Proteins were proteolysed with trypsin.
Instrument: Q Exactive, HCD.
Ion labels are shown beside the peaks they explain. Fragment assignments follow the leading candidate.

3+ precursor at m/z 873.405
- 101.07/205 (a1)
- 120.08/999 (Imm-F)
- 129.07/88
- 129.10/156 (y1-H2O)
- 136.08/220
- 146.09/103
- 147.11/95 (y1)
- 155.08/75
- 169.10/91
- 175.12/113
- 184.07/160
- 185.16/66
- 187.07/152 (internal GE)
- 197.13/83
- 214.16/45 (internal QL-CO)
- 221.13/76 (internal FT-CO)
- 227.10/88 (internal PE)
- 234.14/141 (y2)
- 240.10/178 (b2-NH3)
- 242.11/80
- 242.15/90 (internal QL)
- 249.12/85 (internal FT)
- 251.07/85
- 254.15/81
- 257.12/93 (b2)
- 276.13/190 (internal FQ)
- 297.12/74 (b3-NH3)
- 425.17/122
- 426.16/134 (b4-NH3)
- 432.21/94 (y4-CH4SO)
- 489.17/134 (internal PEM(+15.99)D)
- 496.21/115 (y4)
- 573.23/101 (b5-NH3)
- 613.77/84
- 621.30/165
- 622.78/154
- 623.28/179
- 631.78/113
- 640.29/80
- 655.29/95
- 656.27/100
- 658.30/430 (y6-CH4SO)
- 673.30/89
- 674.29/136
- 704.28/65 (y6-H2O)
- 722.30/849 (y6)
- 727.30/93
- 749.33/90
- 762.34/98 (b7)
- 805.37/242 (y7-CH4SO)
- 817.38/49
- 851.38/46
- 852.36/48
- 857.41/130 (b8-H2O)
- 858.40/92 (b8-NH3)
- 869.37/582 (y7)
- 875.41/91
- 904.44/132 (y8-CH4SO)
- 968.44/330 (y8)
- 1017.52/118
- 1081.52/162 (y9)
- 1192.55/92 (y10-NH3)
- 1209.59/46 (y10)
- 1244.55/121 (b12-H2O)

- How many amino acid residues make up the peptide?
  Its length is 23 residues.

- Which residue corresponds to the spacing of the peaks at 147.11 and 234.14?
  For a gap of 87.03, the match is serine (S), with residue mass 87.03.

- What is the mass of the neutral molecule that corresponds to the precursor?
  The expression (m/z − 1.00728) × 3 evaluates to 2617.193 Da.

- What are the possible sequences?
  QQGEFTALDGNTFQLVFPEM(+15.99)DSK (prob. 0.99)

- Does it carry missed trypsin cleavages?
  No, none.

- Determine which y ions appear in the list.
  y1, y2, y4, y6, y7, y8, y9 and y10.